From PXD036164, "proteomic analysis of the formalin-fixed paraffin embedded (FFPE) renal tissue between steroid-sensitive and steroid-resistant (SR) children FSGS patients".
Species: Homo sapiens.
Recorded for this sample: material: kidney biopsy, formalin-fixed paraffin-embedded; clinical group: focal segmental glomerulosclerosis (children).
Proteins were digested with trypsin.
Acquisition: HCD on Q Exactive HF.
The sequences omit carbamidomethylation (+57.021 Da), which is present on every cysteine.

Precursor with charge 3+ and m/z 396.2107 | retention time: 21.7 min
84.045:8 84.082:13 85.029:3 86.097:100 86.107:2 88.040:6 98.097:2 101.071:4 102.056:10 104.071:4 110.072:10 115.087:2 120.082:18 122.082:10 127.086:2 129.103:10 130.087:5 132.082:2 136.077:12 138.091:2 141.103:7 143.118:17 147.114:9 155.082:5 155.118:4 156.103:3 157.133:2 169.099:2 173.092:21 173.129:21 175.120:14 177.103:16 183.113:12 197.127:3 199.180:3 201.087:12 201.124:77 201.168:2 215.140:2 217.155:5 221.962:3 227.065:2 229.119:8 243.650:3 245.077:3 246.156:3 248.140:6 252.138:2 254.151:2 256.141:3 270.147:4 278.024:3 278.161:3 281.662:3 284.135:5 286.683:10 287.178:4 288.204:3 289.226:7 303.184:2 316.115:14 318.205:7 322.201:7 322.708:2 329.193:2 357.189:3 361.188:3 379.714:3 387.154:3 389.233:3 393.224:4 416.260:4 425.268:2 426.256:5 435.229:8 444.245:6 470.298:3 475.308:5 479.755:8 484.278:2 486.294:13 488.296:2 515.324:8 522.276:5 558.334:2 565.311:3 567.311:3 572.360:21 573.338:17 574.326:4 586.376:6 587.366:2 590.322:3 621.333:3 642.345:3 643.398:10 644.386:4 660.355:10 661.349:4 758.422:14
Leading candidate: DLAEDAPWK[Methyl]K
Estimated confidence: probable, 90%
Mods: methylation on K9 | Formula: C54H83N13O17 | Theoretical neutral mass: 1185.6030 Da | Intensity explained: 46% | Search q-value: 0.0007 | Precursor neutral mass: 1185.610 Da | Order not shown by the fragments: D1-L2, A3-E4
Peak annotations: {"Imm-E-H2O": 84.05, "Imm-K-NH3": 84.08, "Imm-L/I": 86.10, "a1": 88.04, "Imm-E": 102.06, "y1-H2O": 129.10, "y1-NH3": 130.09, "y1": 147.11, "a2": 201.12, "b2": 229.12, "y4²⁺": 286.68, "y2": 289.23, "int. AED": 316.12, "y5²⁺": 322.20, "y6²⁺": 379.71, "int. AEDA": 387.15, "y7-H2O²⁺": 435.23, "y3": 475.31, "y8²⁺": 479.76, "y4": 572.36, "y5": 643.40, "y6": 758.42}